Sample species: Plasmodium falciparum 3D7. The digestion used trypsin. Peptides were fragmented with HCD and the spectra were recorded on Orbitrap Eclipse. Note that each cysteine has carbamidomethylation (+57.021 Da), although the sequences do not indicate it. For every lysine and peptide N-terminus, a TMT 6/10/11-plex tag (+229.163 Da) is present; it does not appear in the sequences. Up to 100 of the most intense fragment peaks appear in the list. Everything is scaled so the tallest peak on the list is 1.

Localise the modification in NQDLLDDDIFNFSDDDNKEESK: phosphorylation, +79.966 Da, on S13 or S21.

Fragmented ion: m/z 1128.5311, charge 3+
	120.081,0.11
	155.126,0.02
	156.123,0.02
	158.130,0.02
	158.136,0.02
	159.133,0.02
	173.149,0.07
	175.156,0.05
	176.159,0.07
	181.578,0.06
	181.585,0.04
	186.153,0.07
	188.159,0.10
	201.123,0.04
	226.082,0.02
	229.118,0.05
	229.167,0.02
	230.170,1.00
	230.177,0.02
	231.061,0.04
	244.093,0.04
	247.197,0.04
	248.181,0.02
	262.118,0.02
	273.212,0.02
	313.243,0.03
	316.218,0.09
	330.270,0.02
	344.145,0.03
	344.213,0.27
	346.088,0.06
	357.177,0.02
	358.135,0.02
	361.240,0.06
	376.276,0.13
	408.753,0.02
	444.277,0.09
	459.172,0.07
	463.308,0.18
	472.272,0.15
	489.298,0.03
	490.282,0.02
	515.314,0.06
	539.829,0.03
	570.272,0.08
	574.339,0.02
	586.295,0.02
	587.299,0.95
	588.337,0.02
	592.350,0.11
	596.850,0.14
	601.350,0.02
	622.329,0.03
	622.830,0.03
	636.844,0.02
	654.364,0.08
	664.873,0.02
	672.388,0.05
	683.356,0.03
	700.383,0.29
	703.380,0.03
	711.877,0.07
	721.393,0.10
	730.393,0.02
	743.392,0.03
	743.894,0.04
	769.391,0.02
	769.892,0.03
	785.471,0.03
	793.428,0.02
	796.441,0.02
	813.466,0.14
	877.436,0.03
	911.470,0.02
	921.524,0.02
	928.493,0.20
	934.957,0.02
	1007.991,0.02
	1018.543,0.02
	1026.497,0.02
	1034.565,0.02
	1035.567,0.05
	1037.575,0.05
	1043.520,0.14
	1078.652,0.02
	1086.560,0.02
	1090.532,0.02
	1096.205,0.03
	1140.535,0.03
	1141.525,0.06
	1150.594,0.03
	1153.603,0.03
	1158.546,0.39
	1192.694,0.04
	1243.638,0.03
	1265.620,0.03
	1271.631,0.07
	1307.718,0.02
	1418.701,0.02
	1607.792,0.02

So it is S13: NQDLLDDDIFNFS[Phospho]DDDNKEESK. Take y2 at 463.308, y3 at 592.350 and y6^2 at 596.850: this evidence fits S13 and not S21.

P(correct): 0.99
Assignments: {"120.081": "immonium F", "201.123": "internal-DL-28", "229.118": "internal-DL", "230.170": "tag ion", "231.061": "internal-DD", "244.093": "internal-QD", "262.118": "internal-FN", "316.218": "a1", "344.145": "internal-LDD", "344.213": "b1", "346.088": "internal-DDD", "357.177": "internal-QDL", "376.276": "y1", "444.277": "a2", "459.172": "internal-LDDD", "463.308": "y2", "472.272": "b2", "539.829": "y5^2", "570.272": "b3-17", "574.339": "y3-18", "587.299": "b3", "588.337": "y6-17^2", "592.350": "y3", "596.850": "y6^2", "601.350": "internal-NKE", "654.364": "y7^2", "672.388": "a4", "683.356": "b4-17", "700.383": "b4", "703.380": "y4-18", "711.877": "y8^2", "721.393": "y4", "730.393": "internal-NKEE", "769.391": "y9^2", "769.892": "y9^2+i", "785.471": "a5", "796.441": "b5-17", "813.466": "b5", "877.436": "y11-98^2", "911.470": "b6-17", "928.493": "b6", "1007.991": "y13-98^2", "1026.497": "b7-17", "1043.520": "b7", "1078.652": "y5", "1140.535": "b8-18", "1141.525": "b8-17", "1158.546": "b8", "1192.694": "y6", "1243.638": "a9", "1271.631": "b9", "1307.718": "y7", "1418.701": "b10"}